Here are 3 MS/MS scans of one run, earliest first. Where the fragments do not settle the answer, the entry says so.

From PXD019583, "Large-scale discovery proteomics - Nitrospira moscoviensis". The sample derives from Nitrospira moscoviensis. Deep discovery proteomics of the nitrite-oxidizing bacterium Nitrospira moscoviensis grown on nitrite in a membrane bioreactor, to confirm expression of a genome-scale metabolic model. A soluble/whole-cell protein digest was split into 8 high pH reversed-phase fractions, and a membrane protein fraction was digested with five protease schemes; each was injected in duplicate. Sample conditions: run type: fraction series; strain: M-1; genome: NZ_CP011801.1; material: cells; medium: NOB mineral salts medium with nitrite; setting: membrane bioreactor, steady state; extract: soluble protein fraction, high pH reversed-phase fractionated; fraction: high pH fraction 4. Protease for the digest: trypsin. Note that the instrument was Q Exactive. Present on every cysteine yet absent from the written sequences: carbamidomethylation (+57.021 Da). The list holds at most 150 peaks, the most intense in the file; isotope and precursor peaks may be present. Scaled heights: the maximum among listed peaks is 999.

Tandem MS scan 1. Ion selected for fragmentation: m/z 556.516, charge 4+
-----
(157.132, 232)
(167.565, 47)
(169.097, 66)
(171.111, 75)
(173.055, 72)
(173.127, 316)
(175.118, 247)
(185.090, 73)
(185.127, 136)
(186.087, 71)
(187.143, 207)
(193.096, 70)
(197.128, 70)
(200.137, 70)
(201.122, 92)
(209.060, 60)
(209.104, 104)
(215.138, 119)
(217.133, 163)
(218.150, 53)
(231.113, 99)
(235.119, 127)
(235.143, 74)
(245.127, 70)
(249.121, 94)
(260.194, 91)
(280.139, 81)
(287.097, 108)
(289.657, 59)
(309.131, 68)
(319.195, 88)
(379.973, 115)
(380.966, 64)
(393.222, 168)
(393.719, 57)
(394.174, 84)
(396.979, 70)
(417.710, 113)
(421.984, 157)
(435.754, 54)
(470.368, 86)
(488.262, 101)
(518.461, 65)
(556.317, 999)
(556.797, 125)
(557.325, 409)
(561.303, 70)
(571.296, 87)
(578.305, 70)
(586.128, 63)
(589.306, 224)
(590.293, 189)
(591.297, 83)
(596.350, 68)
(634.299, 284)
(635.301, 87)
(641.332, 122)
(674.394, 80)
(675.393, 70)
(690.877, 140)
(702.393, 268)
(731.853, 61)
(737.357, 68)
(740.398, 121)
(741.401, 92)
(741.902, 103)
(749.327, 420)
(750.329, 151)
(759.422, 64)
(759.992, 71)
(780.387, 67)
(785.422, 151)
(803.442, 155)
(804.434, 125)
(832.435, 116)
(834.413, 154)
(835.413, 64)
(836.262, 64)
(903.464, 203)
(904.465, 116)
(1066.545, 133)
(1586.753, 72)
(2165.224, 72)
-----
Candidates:
- HAALQGYGGGDEPHTIEQWR via the M+1 peak (likely, 75%)
Labelled peaks:
ion	m/z
y1	175.118
b2	209.104
y3 2+	245.127
b3	280.139
b6 2+	289.657
b4	393.222
b6	578.305
b8-H2O	780.387
y6	832.435
y8	1066.545
b16-H2O	1586.753

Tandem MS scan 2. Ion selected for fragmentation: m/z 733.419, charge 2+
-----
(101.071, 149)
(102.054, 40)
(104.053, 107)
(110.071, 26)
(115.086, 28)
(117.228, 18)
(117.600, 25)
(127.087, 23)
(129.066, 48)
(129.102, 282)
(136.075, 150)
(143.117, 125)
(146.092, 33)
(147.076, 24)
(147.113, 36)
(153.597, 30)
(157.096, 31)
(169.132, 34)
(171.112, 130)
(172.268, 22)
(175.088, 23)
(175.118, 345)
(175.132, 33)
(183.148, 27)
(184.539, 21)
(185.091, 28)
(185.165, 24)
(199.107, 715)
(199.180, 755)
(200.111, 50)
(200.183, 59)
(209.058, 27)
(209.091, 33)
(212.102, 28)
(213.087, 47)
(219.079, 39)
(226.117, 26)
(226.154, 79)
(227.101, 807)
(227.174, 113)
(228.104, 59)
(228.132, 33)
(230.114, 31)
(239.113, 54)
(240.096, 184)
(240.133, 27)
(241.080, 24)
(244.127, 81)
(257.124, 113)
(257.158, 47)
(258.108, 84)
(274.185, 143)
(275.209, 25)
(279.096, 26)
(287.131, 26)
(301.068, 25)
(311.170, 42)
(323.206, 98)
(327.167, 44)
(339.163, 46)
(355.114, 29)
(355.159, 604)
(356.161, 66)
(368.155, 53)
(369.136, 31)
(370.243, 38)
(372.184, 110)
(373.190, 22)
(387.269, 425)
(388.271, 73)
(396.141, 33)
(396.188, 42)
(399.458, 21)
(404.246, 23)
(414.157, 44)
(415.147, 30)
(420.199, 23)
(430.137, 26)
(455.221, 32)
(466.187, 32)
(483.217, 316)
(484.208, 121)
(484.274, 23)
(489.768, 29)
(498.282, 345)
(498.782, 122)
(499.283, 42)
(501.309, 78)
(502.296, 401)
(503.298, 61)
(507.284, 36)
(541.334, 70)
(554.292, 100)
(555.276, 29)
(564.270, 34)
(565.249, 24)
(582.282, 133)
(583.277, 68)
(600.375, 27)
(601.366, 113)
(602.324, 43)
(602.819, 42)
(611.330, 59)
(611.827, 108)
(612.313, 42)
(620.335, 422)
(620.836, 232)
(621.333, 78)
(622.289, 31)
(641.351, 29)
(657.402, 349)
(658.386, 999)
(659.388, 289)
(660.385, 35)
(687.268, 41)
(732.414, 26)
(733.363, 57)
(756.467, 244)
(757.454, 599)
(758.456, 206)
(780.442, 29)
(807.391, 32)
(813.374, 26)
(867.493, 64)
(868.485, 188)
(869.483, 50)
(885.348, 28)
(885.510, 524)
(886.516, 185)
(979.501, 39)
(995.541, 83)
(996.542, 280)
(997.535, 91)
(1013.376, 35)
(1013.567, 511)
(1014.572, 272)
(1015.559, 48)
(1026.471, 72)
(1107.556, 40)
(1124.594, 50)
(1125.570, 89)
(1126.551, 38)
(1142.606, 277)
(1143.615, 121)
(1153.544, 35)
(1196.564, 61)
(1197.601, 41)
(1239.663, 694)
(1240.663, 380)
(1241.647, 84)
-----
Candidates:
- LIPEQQVGVN(+0.98)IVR (confident, 99%)
Monoisotopic mass: 1464.8300 Da; Bonds covered: 11 of 12; Protein match: Chaperonin GroEL (groEL, A0A0K2G9S5)
Labelled peaks:
ion	m/z
Imm-Q	101.071
Imm-E	102.054
VG-CO internal	129.102
VG internal	157.096
y1	175.118
PE-CO internal	199.107
a2	199.180
PE-CO internal isotope	200.111
a2 isotope	200.183
PE-H2O internal	209.091
PE internal	227.101
b2	227.174
PE internal isotope	228.104
QV internal	228.132
EQ-CO internal	230.114
EQ-H2O internal	240.096
QQ internal	257.124
y2-NH3	257.158
EQ internal	258.108
y2	274.185
PEQ internal	355.159
PEQ internal isotope	356.161
y3-NH3	370.243
y3	387.269
y3 isotope	388.271
PEQQ internal	483.217
y4	502.296
y4 isotope	503.298
y9 2+	507.284
PEQQV internal	582.282
y5	601.366
y11-H2O 2+	611.330
y11-NH3 2+	611.827
y11 2+	620.335
y11 2+ isotope	620.836
y11 2+ 2nd isotope	621.333
y6	658.386
y6 isotope	659.388
y7	757.454
y7 isotope	758.456
y8-NH3	868.485
y8-NH3 isotope	869.483
y8	885.510
y8 isotope	886.516
y9-NH3	996.542
y9	1013.567
y9 isotope	1014.572
y10-H2O	1124.594
y10	1142.606
y10 isotope	1143.615
y11	1239.663
y11 isotope	1240.663

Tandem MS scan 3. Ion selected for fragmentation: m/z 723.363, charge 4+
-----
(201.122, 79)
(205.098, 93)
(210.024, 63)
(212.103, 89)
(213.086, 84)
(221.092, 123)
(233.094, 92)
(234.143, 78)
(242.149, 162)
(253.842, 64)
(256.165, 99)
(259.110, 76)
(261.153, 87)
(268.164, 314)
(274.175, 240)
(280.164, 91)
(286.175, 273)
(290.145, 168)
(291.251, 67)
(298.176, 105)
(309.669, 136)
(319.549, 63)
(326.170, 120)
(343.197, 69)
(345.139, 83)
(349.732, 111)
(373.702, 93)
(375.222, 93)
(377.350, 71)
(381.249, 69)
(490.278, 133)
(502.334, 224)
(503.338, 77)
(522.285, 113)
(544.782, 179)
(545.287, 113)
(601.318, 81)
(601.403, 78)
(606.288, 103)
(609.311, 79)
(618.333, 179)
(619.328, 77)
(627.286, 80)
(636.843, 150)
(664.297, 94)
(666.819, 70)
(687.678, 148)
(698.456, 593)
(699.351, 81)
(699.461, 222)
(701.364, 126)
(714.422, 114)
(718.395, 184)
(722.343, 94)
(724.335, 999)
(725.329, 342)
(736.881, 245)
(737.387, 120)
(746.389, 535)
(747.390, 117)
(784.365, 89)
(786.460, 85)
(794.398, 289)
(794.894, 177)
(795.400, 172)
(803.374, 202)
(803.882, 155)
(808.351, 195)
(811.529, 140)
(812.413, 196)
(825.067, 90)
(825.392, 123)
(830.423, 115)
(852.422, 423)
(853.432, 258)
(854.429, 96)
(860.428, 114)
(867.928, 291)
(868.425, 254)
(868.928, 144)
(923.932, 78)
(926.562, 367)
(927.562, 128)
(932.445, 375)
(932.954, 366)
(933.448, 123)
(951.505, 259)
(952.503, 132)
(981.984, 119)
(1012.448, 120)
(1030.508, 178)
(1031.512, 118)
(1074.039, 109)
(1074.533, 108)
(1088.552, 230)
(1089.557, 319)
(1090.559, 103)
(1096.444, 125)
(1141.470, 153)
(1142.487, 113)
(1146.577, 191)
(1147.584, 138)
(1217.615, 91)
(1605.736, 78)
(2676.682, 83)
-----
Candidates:
- LATIQTDSPVEFDAEALHVKPAHEDR via the M+1 peak (confident, 98%)
Monoisotopic mass: 2888.4305 Da; Bonds covered: 16 of 25; Protein match: DNA polymerase I (polA, A0A0K2GIU7)
Labelled peaks:
ion	m/z
b3-H2O	268.164
b3	286.175
y2	290.145
PVE internal	326.170
TIQ internal	343.197
QTD internal	345.139
b4-H2O	381.249
y9 2+	544.782
y9 2+ isotope	545.287
y10 2+	601.318
y5	627.286
y11 2+	636.843
y12 2+	701.364
y13 2+	736.881
y13 2+ isotope	737.387
y14 2+	794.398
y14 2+ isotope	794.894
y14 2+ 2nd isotope	795.400
b8-H2O	812.413
b8	830.423
y7	852.422
y7 isotope	853.432
y7 2nd isotope	854.429
y15 2+	867.928
y15 2+ isotope	868.425
y15 2+ 2nd isotope	868.928
y16-NH3 2+	923.932
y16 2+	932.445
y16 2+ isotope	932.954
y16 2+ 2nd isotope	933.448
y8	951.505
y8 isotope	952.503
y17 2+	981.984
y18 2+	1030.508
y19 2+	1074.039
y19 2+ isotope	1074.533
y9	1088.552
y9 isotope	1089.557
y9 2nd isotope	1090.559